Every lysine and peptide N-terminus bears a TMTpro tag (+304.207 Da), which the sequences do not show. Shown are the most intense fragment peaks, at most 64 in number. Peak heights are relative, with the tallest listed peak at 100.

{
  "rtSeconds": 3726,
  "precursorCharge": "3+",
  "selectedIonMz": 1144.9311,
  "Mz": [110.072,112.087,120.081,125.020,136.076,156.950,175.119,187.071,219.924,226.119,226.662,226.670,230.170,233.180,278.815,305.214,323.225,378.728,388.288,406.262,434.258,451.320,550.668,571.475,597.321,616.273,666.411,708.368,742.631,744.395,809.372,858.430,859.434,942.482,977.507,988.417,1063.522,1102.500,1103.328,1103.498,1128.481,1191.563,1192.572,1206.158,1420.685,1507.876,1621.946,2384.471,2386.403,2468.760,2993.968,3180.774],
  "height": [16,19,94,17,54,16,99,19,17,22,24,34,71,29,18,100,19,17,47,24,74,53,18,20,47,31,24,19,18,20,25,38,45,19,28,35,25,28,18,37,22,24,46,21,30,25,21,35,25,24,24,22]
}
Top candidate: EYFGGFGEVESIELPM[+15.9949]DNKTNK (90%)
Modified residues: oxidation on M16 | Chemical formula: C135[13C]21H241N29[15N]6O48S | Precursor error: -0.8 ppm | Intensity explained: 34% | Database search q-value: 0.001 | Protein: Heterogeneous nuclear ribonucleoprotein D0 (HNRNPD, Q14103) | Residues: 200-221 | Order not shown by the fragments: F6-E8, V9-K19, T20-N21
Peaks accounted for: 305.214 intact tag, 120.081 imm F, 434.258 b(1), 136.076 imm Y, 451.320 y(1), 597.321 b(2), 858.430 b(5), 1507.876 y(8)-64, 406.262 a(1), 1191.563 b(8), 666.411 y(3), 744.395 b(3)

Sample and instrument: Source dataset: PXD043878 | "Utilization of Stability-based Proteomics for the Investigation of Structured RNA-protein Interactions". The sample was taken from Homo sapiens. Sample details: strain: LNCaP; material: nuclear lysate. Protein cleavage by trypsin. Peptides were fragmented with HCD and the spectra were recorded on Orbitrap Exploris 480.